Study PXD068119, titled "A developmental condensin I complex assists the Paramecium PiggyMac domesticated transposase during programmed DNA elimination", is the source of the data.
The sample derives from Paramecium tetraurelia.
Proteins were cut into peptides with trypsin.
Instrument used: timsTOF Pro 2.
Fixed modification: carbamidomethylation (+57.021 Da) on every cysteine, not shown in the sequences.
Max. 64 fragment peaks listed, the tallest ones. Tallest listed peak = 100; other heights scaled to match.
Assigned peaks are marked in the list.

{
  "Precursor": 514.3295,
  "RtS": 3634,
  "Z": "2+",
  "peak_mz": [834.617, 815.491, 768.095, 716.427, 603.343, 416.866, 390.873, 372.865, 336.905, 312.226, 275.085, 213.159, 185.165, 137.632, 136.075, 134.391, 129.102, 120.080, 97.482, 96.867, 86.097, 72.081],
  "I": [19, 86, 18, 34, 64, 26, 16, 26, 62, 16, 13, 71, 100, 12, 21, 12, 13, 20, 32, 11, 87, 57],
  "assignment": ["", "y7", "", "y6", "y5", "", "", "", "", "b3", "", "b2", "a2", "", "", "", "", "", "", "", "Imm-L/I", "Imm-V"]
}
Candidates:
  VLVISEIVR (probable)
Mods: none
Chemical formula: C47H86N12O13
Bond coverage: 3 of 8
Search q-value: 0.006
Measured neutral mass: 1026.644 Da